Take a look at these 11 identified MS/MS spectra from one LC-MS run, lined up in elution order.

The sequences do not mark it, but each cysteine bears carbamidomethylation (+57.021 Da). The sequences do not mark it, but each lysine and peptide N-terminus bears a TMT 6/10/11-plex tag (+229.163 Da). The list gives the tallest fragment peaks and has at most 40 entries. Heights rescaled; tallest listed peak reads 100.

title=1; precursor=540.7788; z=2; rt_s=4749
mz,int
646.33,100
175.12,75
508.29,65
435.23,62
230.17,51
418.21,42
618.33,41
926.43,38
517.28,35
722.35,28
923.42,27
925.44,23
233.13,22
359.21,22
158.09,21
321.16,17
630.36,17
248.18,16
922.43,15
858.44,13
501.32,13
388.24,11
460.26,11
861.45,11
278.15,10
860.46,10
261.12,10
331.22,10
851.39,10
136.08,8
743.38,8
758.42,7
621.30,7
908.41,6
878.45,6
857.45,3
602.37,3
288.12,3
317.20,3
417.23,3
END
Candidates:
1) ETGEPYR (prob. 99%)
Measured neutral mass: 1079.543 Da
Order not shown by the fragments: none
Fragment assignments:
  136.08 Imm-Y
  158.09 y1-NH3
  175.12 y1
  230.17 whole tag
  233.13 internal-PY-CO
  261.12 internal-PY
  288.12 internal-TGE
  321.16 y2-NH3
  331.22 a1
  359.21 b1
  417.23 y3-H2O
  418.21 y3-NH3
  435.23 y3
  460.26 b2
  517.28 b3
  618.33 a4
  621.30 y5
  646.33 b4
  722.35 y6
  743.38 b5

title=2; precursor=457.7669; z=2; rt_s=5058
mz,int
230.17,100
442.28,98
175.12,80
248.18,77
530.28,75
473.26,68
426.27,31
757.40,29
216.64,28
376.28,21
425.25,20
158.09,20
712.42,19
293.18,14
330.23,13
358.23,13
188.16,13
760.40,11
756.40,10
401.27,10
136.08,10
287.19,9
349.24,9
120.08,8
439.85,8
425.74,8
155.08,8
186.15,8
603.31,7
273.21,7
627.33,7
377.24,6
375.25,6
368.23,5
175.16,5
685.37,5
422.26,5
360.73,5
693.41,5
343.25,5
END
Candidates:
1) GADGPLR (prob. 99%)
Measured neutral mass: 913.519 Da
Order not shown by the fragments: none
Fragment assignments:
  155.08 internal-GP
  158.09 y1-NH3
  175.12 y1
  230.17 whole tag
  287.19 b1
  330.23 a2
  358.23 b2
  368.23 y3-NH3
  425.25 y4-NH3
  442.28 y4
  473.26 b3
  530.28 b4
  627.33 b5

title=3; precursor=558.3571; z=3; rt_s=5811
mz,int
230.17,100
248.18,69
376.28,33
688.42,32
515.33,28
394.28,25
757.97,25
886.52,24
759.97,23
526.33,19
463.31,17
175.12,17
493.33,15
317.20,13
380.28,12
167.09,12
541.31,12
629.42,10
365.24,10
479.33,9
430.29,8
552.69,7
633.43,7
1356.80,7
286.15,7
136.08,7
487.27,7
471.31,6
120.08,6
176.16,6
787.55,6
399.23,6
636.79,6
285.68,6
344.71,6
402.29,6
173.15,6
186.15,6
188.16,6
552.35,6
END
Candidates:
1) SLKPTPQSK (prob. 99%)
Measured neutral mass: 1672.049 Da
Order not shown by the fragments: P4-T5, P6-Q7
Fragment assignments:
  230.17 whole tag
  317.20 b1
  344.71 y4 2+
  376.28 y1
  394.28 b3 2+
  402.29 a2
  430.29 b2
  463.31 y2
  493.33 b5 2+
  552.35 p-H2O 3+
  552.69 p-NH3 3+
  688.42 y4
  787.55 b3
  886.52 y6

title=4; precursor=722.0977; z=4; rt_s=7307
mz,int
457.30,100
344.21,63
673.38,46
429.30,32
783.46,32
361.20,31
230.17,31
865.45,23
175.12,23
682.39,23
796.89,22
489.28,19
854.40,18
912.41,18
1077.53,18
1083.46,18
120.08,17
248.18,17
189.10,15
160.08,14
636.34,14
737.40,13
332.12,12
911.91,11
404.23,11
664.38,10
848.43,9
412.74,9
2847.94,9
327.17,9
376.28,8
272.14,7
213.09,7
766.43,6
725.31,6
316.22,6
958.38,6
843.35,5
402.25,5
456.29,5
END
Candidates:
1) NIPQM[+15.9949]SFDDTEREPDQTFSLNR (prob. 99%)
Measured neutral mass: 2884.362 Da
Order not shown by the fragments: P3-F7, T10-E13, P14-D15, L20-N21
Fragment assignments:
  120.08 Imm-F
  175.12 y1
  213.09 internal-PD
  230.17 whole tag
  272.14 y2-NH3
  316.22 a1
  344.21 b1
  402.25 y3
  429.30 a2
  457.30 b2
  489.28 y4
  636.34 y5
  737.40 y6
  796.89 y13 2+
  848.43 y7-NH3
  854.40 y14 2+
  865.45 y7
  911.91 y15 2+
  912.41 y15 2+ iso1
  1077.53 y9

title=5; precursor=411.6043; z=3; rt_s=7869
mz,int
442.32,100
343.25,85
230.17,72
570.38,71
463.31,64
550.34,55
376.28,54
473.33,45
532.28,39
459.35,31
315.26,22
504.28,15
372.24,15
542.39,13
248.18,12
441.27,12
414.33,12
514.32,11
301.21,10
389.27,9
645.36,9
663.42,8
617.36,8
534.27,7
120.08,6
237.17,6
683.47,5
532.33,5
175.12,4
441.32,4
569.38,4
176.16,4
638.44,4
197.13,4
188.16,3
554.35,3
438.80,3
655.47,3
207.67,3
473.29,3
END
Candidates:
1) LVQLSSK (prob. 99%)
Measured neutral mass: 1231.791 Da
Order not shown by the fragments: none
Fragment assignments:
  230.17 whole tag
  315.26 a1
  343.25 b1
  376.28 y1
  414.33 a2
  442.32 b2
  463.31 y2
  532.33 y3-H2O
  542.39 a3
  550.34 y3
  570.38 b3
  655.47 a4
  663.42 y4
  683.47 b4

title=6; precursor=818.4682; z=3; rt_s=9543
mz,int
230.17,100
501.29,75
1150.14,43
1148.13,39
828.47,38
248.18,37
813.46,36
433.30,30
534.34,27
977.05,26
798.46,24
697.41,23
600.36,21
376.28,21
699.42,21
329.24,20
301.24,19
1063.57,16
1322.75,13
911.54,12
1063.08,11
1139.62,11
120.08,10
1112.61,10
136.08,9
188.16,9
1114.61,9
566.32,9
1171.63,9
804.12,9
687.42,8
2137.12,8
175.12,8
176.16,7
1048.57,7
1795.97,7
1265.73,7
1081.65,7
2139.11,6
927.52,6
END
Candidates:
1) VGDVVEFRGPSGLLTYTGK (prob. 99%)
Measured neutral mass: 2452.383 Da
Order not shown by the fragments: G2-D3, F7-R8, P10-S11, G12-L13
Fragment assignments:
  120.08 Imm-F
  136.08 Imm-Y
  230.17 whole tag
  301.24 a1
  329.24 b1
  376.28 y1
  433.30 y2
  501.29 b3
  534.34 y3
  566.32 b8 2+
  600.36 b4
  697.41 y4
  699.42 b5
  798.46 y5
  813.46 y13 2+
  828.47 b6
  911.54 y6
  927.52 y15 2+
  977.05 y16 2+
  1063.08 y18 2+
  1063.57 y18 2+ iso1
  1081.65 y8
  1114.61 b8-NH3
  1171.63 b9-NH3
  1265.73 y10
  1322.75 y11

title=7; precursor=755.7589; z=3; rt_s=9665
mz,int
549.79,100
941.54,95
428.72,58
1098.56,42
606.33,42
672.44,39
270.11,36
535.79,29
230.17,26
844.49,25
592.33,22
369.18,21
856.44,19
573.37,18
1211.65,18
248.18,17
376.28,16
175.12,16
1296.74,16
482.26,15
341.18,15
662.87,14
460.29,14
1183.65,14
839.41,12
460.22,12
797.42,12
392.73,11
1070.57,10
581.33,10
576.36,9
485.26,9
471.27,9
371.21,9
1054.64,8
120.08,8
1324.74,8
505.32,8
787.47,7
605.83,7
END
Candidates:
1) ERPEDLELLPGDVLVVSR (prob. 99%)
Measured neutral mass: 2264.255 Da
Order not shown by the fragments: E1-E4, V15-S17
Fragment assignments:
  175.12 y1
  230.17 whole tag
  270.11 internal-PGD
  369.18 internal-PGDV
  371.21 b4 2+
  428.72 b5 2+
  460.29 y4
  471.27 y9 2+
  482.26 internal-PGDVL
  485.26 b6 2+
  549.79 b7 2+
  573.37 y5
  581.33 internal-PGDVLV
  606.33 b8 2+
  662.87 b9 2+
  672.44 y6
  787.47 y7
  797.42 b12 2+
  839.41 b5-NH3
  844.49 y8
  856.44 b5
  941.54 y9
  1070.57 a7
  1098.56 b7
  1183.65 a8
  1211.65 b8
  1296.74 a9
  1324.74 b9

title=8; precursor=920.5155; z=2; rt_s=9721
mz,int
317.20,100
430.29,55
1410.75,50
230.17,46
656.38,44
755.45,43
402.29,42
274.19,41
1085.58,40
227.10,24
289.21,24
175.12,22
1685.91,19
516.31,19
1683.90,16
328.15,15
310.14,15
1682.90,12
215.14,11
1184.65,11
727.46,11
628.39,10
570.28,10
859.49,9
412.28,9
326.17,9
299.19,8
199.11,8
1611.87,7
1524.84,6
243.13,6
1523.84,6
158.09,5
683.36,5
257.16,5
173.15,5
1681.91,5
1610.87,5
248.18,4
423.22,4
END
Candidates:
1) SLPEVPETIELEVR (prob. 99%)
Measured neutral mass: 1839.016 Da
Order not shown by the fragments: P3-E4, P6-E7, T8-E10, L11-E12
Fragment assignments:
  158.09 y1-NH3
  175.12 y1
  199.11 internal-PE-CO
  215.14 internal-TI
  227.10 internal-PE
  230.17 whole tag
  243.13 internal-IE
  257.16 y2-NH3
  274.19 y2
  289.21 a1
  310.14 internal-PET-H2O
  317.20 b1
  326.17 internal-PEV
  328.15 internal-PET
  402.29 a2
  412.28 b2-H2O
  423.22 internal-PEVP
  430.29 b2
  516.31 y4
  570.28 internal-PETIE
  628.39 a4
  656.38 b4
  683.36 internal-PETIEL
  727.46 a5
  755.45 b5
  859.49 y7
  1085.58 y9
  1184.65 y10
  1410.75 y12
  1523.84 y13
  1524.84 y13 iso1

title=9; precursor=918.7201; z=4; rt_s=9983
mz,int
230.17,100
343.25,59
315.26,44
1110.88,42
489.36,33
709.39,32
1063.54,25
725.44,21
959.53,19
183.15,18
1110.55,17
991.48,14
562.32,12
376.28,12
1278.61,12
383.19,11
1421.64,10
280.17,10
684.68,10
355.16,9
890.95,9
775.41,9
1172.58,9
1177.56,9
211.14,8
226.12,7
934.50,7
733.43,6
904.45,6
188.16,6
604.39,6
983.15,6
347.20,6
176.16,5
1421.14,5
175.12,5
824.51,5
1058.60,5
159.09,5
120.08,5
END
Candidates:
1) LPIGDVATQYFADRDMFCAGRVPEEDLK (prob. 90%)
Measured neutral mass: 3670.851 Da
Order not shown by the fragments: P2-D5, A7-D13, R14-D15, M16-R21, P23-E24
Fragment assignments:
  120.08 Imm-F
  183.15 internal-PI-CO
  211.14 internal-PI
  230.17 whole tag
  315.26 a1
  343.25 b1
  376.28 y1
  383.19 internal-PIGD
  489.36 y2
  604.39 y3
  684.68 y15 3+
  725.44 b5
  733.43 y4
  824.51 b6
  890.95 y13 2+
  959.53 y6
  983.15 y23 3+
  1058.60 y7
  1110.55 y27 3+
  1110.88 y27 3+ iso1

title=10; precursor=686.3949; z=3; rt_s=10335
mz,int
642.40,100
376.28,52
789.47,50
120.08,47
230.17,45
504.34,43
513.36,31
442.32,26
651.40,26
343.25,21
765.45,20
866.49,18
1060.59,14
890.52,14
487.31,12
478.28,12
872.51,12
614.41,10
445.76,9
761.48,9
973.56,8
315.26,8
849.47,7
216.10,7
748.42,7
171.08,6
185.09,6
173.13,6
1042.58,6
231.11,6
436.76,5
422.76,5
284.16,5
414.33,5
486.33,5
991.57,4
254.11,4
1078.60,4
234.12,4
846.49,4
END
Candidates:
1) LVAEFTTSLTNFQK (prob. 99%)
Measured neutral mass: 2056.163 Da
Order not shown by the fragments: none
Fragment assignments:
  120.08 Imm-F
  216.10 internal-TN
  230.17 whole tag
  315.26 a1
  343.25 b1
  376.28 y1
  414.33 a2
  442.32 b2
  486.33 y2-H2O
  487.31 y2-NH3
  504.34 y2
  513.36 b3
  614.41 a4
  642.40 b4
  651.40 y3
  748.42 y4-NH3
  761.48 a5
  765.45 y4
  789.47 b5
  849.47 y5-NH3
  866.49 y5
  872.51 b6-H2O
  890.52 b6
  973.56 b7-H2O
  991.57 b7
  1060.59 b8-H2O
  1078.60 b8

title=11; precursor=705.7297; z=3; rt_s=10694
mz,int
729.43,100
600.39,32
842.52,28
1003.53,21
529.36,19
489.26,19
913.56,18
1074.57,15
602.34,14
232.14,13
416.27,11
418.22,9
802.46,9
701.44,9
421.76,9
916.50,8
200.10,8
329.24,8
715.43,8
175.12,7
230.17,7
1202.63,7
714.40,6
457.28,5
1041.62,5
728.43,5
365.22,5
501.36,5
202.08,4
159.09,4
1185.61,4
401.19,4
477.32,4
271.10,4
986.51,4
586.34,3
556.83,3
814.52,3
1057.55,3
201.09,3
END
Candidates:
1) VSIAELAQASNSLIAWGR (prob. 99%)
Measured neutral mass: 2114.167 Da
Order not shown by the fragments: none
Fragment assignments:
  159.09 Imm-W
  175.12 y1
  200.10 internal-AQ
  201.09 internal-AE
  202.08 internal-SN
  230.17 whole tag
  232.14 y2
  329.24 b1
  401.19 y3-NH3
  416.27 b2
  418.22 y3
  489.26 y4
  501.36 a3
  529.36 b3
  600.39 b4
  602.34 y5
  701.44 a5
  715.43 y6
  729.43 b5
  802.46 y7
  814.52 a6
  842.52 b6
  913.56 b7
  916.50 y8
  986.51 y9-NH3
  1003.53 y9
  1041.62 b8
  1057.55 y10-NH3
  1074.57 y10
  1185.61 y11-NH3
  1202.63 y11

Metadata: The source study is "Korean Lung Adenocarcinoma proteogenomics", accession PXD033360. organism=Homo sapiens. Sample conditions: material: lung tissue; clinical group: never-smoker lung adenocarcinoma without EGFR or ALK alteration; extract: tryptic peptides, high-pH reversed-phase fraction, global proteome; fraction: 1. The protein sample was treated with trypsin for digestion. Setup: Q Exactive, HCD.